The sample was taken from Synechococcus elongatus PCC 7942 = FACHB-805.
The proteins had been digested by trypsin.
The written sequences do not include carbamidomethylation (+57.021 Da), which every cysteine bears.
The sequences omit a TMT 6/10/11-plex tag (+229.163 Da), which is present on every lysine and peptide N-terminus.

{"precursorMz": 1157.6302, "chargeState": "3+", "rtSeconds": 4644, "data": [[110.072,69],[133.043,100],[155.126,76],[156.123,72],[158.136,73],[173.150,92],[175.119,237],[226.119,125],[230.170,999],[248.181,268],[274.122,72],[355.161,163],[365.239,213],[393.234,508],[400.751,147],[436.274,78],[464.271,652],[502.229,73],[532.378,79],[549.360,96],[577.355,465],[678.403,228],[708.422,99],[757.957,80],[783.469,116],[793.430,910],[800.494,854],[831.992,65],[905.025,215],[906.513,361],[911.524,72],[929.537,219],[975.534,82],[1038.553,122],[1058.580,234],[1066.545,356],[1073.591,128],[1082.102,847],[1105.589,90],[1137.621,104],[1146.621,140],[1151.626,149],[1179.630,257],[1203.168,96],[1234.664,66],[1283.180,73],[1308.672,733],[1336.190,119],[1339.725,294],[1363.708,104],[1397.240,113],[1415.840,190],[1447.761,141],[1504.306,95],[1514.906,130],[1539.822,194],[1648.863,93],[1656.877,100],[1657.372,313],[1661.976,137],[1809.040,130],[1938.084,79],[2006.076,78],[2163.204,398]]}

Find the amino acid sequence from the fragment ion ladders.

With m/z 1157.6302 and charge 3+, the precursor has a neutral mass of 3469.869 Da.

In the y series, reading runs from the C-terminus and begins at water plus a proton (19.018):
y1 175.119: +156.101 = R
y2 532.378: +357.259 = K(+229.16)
y(n) 800.494: +268.116 = a gap that fits H + M (order open)
y(n) 929.537: +129.043 = E
y(n) 1058.580: +129.043 = E
y(n) 1415.840: +357.260 = K(+229.16)
y(n) 1514.906: +99.066 = V
y(n) 1661.976: +147.070 = F
y(n) 1809.040: +147.064 = F
y(n) 1938.084: +129.044 = E
y(n) 2163.204: +225.120 = a gap that fits P + Q (order open)
How far from the last y ion to MH+? 1307.67 = a gap (residues unknown)

Stepping through the b ions from the N-terminus, beginning from a proton (1.007):
b1 393.234: +392.227 = Y with the terminal +229.16
b2 464.271: +71.037 = A
b3 577.355: +113.084 = L/I
b4 678.403: +101.048 = T
b5 793.430: +115.027 = D
b6 906.513: +113.083 = L/I
b7 1066.545: +160.032 = C(+57.02)
b8 1179.630: +113.085 = L/I
b9 1308.672: +129.042 = E

Sequence with mass gaps: YALTDLCLE[225.120 Da]EFFVKEE[268.116 Da]KR. L stands for leucine or isoleucine, which have the same mass.

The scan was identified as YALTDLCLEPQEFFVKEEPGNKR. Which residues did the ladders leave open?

Gap 225.120 -> PQ (225.111)
Gap 268.116 -> PGN (268.117)
Whole peptide: calculated 3469.852 Da, measured 3469.869.

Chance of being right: 0.99
Peak labels: intact tag = 230.17, b5 = 793.43, y5 = 800.49, y14++ = 1082.10, b9 = 1308.67, b2 = 464.27, b1 = 393.23, b3 = 577.36, y14 = 2163.20, b6 = 906.51, b7 = 1066.55, y18++ = 1339.73, b8 = 1179.63, y1 = 175.12, y7 = 1058.58, b4 = 678.40, y6 = 929.54, y11++ = 905.03, a1 = 365.24, y22++ = 1539.82, y8 = 1415.84, int. EPQ = 355.16, precursor-H2O+++ = 1151.63, y5++ = 400.75, y20++ = 1447.76, y15++ = 1146.62, y10 = 1661.98, y11 = 1809.04, y9 = 1514.91, y14-NH3++ = 1073.59, int. PQ = 226.12, a7 = 1038.55, b18++ = 1336.19, y5-NH3 = 783.47, y19++ = 1397.24, y15-H2O++ = 1137.62, immonium C(cam) = 133.04, y8++ = 708.42, y16++ = 1203.17, a3 = 549.36, y21++ = 1504.31, y9++ = 757.96, y2 = 532.38, y12 = 1938.08, a2 = 436.27, y17++ = 1283.18, int. DLCL = 502.23, y6-H2O = 911.52, int. LC = 274.12